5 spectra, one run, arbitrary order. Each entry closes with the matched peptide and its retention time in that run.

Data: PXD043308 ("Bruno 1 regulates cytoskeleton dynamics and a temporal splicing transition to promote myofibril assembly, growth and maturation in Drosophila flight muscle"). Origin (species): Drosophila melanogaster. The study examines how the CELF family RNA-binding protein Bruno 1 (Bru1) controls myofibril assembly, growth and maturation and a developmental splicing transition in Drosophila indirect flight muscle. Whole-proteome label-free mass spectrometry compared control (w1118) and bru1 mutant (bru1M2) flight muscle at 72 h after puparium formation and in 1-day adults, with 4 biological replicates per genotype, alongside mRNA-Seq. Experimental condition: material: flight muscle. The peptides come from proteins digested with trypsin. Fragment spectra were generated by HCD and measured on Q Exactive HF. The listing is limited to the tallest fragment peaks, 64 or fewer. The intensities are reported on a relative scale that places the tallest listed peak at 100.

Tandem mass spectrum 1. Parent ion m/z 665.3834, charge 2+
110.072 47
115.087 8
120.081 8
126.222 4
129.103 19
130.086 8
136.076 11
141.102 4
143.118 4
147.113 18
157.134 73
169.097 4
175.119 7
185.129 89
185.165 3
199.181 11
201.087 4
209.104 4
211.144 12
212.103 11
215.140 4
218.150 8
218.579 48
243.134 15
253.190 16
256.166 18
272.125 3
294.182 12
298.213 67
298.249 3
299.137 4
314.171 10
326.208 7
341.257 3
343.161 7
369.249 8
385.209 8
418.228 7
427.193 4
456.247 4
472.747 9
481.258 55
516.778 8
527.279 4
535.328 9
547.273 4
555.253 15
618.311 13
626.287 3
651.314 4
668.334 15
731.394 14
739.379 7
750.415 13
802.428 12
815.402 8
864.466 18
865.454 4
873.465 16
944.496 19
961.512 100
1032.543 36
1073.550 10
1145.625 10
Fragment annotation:
147.113 y1
294.182 y2
535.328 y4
750.415 y6
864.466 y7
961.512 y8
481.258 y8++
1032.543 y9
516.778 y9++
1145.625 y10
185.129 b2
298.213 b3
369.249 b4
129.103 y1-H2O
130.086 y1-NH3
472.747 y8-NH3++
157.134 a2
341.257 a4
141.102 int(AP-CO)
169.097 int(AP)
212.103 int(PN)
299.137 int(PNS)
427.193 int(PNSQ)
555.253 int(PNSQQ)
668.334 int(PNSQQI)
120.081 immonium F
Leading candidate: ALIAPNSQQIFK
Certainty: 99%
Close rivals: -
RT: 54.9 min

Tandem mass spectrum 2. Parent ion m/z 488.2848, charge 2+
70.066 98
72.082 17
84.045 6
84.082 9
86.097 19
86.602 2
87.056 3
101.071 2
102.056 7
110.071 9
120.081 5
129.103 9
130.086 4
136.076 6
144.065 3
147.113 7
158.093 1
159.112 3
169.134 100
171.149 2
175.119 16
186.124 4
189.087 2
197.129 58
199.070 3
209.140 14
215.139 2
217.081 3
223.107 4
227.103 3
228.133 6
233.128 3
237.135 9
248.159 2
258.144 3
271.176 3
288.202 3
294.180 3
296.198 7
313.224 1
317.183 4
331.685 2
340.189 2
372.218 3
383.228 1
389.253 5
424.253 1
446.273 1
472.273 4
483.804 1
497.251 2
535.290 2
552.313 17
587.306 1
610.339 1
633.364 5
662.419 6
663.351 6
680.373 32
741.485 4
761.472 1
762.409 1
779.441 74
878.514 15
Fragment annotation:
175.119 y1
288.202 y2
389.253 y3
552.313 y4
680.373 y5
779.441 y6
878.514 y7
197.129 b2
296.198 b3
424.253 b4
158.093 y1-NH3
271.176 y2-NH3
372.218 y3-NH3
535.290 y4-NH3
663.351 y5-NH3
331.685 y5-H2O++
762.409 y6-NH3
169.134 a2
215.139 int(TL)
228.133 int(VQ)
70.066 immonium P
72.082 immonium V
84.045 immonium Q-NH3
86.097 immonium L/I
101.071 immonium Q
136.076 immonium Y
Leading candidate: PVVQYTLR
Certainty: 99%
Close rivals: -
RT: 45.3 min

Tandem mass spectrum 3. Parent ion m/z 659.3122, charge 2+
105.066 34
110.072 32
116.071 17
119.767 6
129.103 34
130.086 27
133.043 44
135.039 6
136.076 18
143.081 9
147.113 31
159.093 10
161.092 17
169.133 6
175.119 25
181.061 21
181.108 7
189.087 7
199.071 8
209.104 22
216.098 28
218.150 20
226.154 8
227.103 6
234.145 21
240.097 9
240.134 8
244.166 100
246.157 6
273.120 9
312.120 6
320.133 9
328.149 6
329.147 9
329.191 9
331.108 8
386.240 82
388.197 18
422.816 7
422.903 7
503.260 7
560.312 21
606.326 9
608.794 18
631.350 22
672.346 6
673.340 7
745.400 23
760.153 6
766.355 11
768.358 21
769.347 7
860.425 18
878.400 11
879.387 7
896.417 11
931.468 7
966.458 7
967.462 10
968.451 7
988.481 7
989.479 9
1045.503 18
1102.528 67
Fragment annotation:
175.119 y1
246.157 y2
560.312 y5
631.350 y6
745.400 y7
860.425 y8
931.468 y9
988.481 y10
1045.503 y11
1102.528 y12
216.098 b2
273.120 b3
199.071 b2-NH3
Leading candidate: SQGGGAN(+0.98)NASNLAR
Certainty: 95%
Close rivals: -
RT: 30.1 min

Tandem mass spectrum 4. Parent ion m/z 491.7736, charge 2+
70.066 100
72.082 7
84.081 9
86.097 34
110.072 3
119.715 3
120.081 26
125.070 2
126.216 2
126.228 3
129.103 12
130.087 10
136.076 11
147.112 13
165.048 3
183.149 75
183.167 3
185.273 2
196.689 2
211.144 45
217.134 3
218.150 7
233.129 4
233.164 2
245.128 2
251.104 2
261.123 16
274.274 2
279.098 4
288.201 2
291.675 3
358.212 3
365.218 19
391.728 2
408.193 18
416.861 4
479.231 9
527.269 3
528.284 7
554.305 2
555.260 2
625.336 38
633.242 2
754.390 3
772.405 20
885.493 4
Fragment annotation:
147.112 y1
218.150 y2
365.218 y3
528.284 y4
625.336 y5
772.405 y6
885.493 y7
211.144 b2
358.212 b3
129.103 y1-H2O
130.087 y1-NH3
183.149 a2
217.134 int(FP-CO)
233.129 int(PY-CO)
245.128 int(FP)
261.123 int(PY)
408.193 int(FPY)
479.231 int(PYFA)
555.260 int(FPYF)
70.066 immonium P
84.081 immonium K-NH3
86.097 immonium L/I
120.081 immonium F
136.076 immonium Y
Leading candidate: PLFPYFAK
Certainty: 99%
Close rivals: -
RT: 62.5 min

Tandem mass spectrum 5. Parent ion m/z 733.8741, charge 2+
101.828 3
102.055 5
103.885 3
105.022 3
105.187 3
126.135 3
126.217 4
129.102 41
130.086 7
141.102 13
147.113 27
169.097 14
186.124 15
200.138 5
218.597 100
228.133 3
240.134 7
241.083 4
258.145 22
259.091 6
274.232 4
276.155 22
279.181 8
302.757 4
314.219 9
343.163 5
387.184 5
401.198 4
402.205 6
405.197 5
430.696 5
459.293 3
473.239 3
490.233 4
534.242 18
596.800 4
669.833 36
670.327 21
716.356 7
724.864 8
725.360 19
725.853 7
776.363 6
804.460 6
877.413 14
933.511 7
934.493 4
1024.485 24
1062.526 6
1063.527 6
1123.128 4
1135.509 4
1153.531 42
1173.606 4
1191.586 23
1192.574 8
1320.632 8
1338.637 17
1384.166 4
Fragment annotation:
147.113 y1
276.155 y2
405.197 y3
534.242 y4
776.363 y6
877.413 y7
1024.485 y8
1153.531 y9
1338.637 y10
669.833 y10++
314.219 b2
804.460 b6
933.511 b7
1191.586 b9
1320.632 b10
129.102 y1-H2O
130.086 y1-NH3
258.145 y2-H2O
387.184 y3-H2O
430.696 y7-NH3++
1135.509 y9-H2O
724.864 precursor-H2O++
725.360 precursor-NH3++
241.083 int(EE-H2O)
259.091 int(EE)
102.055 immonium E
Leading candidate: KK(+57.02)EFTLEEEEK
Certainty: 85%
Close rivals: K(+57.02)KEFTLEEEEK [5%]
RT: 34.0 min